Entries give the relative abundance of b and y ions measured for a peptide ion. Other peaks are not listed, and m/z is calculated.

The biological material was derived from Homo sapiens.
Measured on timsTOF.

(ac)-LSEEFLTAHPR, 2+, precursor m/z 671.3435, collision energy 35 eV
```text
272.172: 314 y2
480.268: 892 y4
501.219: 999 b4
581.315: 710 y5
648.288: 669 b5
694.399: 619 y6
841.468: 925 y7
970.510: 669 y8
1099.553: 520 y9
1167.568: 388 b10
1186.585: 396 y10
```

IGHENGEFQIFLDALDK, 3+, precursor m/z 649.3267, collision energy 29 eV
```text
262.140: 999 y2
308.172: 809 b3
375.224: 366 y3
442.698: 823 b8^2
446.261: 528 y4
506.728: 894 b9^2
561.288: 520 y5
563.270: 823 b10^2
608.279: 429 b6
674.372: 436 y6
737.321: 612 b7
821.440: 830 y7
884.390: 176 b8
934.524: 612 y8
1012.448: 514 b9
1062.583: 408 y9
1125.532: 246 b10
```

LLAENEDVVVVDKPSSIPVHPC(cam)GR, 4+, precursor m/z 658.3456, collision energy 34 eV
```text
245.116: 902 y4^2
392.171: 522 y3
411.706: 896 y7^2
468.248: 374 y8^2
489.224: 380 y4
603.806: 625 y11^2
626.283: 458 y5
667.854: 245 y12^2
670.341: 251 b6
725.351: 361 y6
774.901: 735 y14^2
785.368: 213 b7
822.404: 857 y7
824.435: 342 y15^2
873.970: 999 y16^2
923.504: 419 y17^2
935.488: 174 y8
983.504: 406 b9
1102.560: 361 y20^2
1109.552: 367 y10
1202.600: 271 y22^2
1206.605: 445 y11
1647.864: 297 y15
```

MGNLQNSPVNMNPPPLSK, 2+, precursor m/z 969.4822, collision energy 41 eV
```text
541.334: 729 y5
638.387: 729 y6
745.330: 900 b7
752.430: 468 y7
997.514: 999 y9
1193.635: 729 y11
1280.667: 270 y12
1300.577: 261 b12
```

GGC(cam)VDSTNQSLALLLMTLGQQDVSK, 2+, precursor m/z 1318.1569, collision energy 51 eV
```text
275.081: 999 b3
489.176: 598 b5
576.299: 372 y5
761.379: 362 y7
874.463: 548 y8
975.511: 852 y9
1106.551: 823 y10
1119.474: 940 b11
1190.511: 598 b12
1219.635: 353 y11
1303.595: 353 b13
1416.679: 372 b14
1529.763: 362 b15
```

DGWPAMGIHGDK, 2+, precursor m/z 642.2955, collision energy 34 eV
```text
262.140: 78 y2
319.161: 96 y3
359.135: 199 b3
456.188: 95 b4
456.220: 109 y4
527.225: 44 b5
569.304: 136 y5
626.326: 73 y6
658.265: 61 b6
757.366: 135 y7
828.371: 28 b8
828.403: 191 y8
925.456: 999 y9
965.430: 31 b9
1022.451: 32 b10
```

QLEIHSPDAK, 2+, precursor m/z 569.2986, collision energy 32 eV
```text
218.150: 835 y2
333.177: 953 y3
371.193: 427 b3
430.230: 874 y4
484.277: 927 b4
517.262: 223 y5
654.321: 572 y6
708.367: 289 b6
767.405: 394 y7
896.447: 579 y8
920.447: 999 b8
```

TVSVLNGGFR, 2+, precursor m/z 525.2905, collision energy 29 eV
```text
201.123: 68 b2
288.155: 98 b3
379.209: 196 y3
387.224: 119 b4
436.230: 98 y4
500.308: 70 b5
550.273: 149 y5
663.357: 999 y6
671.372: 161 b7
762.426: 168 y7
849.458: 952 y8
948.526: 68 y9
```

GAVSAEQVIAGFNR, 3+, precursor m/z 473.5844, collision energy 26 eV
```text
436.230: 347 y3
493.252: 535 y4
515.246: 219 b6
564.289: 999 y5
643.305: 554 b7
677.373: 726 y6
742.373: 207 b8
776.441: 250 y7
904.500: 203 y8
1191.612: 320 y11
```

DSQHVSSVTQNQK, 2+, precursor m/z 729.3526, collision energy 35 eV
```text
567.252: 209 b5
618.321: 999 y5
654.284: 496 b6
804.421: 434 y7
840.385: 403 b8
891.453: 713 y8
990.521: 372 y9
1069.491: 449 b10
1127.580: 867 y10
```

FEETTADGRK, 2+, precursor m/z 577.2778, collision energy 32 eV
```text
277.118: 515 b2
360.235: 648 y3
406.161: 660 b3
475.262: 672 y4
507.209: 339 b4
546.299: 708 y5
647.347: 999 y6
748.395: 599 y7
794.320: 266 b7
877.437: 569 y8
1006.480: 557 y9
```

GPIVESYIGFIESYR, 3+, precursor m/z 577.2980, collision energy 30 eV
```text
268.166: 364 b3
425.214: 652 y3
554.257: 259 y4
583.309: 294 b6
667.341: 999 y5
746.372: 529 b7
814.409: 335 y6
859.456: 464 b8
871.431: 394 y7
916.477: 599 b9
984.515: 341 y8
```

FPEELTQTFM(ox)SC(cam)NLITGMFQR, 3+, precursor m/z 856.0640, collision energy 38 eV
```text
303.178: 291 y2
374.171: 327 b3
450.246: 399 y3
503.214: 224 b4
581.286: 215 y4
616.298: 305 b5
638.308: 703 y5
717.345: 291 b6
737.336: 421 y12^2
739.356: 990 y6
810.870: 408 y13^2
845.404: 345 b7
852.440: 999 y7
946.452: 273 b8
965.524: 515 y8
975.947: 412 y16^2
1079.567: 224 y9
1093.520: 269 b9
1239.597: 157 y10
1240.555: 175 b10
1326.629: 188 y11
1327.588: 130 b11
1601.661: 224 b13
```

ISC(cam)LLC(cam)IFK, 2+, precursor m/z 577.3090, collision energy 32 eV
```text
294.181: 622 y2
361.154: 221 b3
407.265: 305 y3
474.238: 610 b4
567.296: 490 y4
680.380: 951 y5
747.353: 550 b6
793.464: 951 y6
860.437: 233 b7
953.495: 479 y7
1040.527: 999 y8
```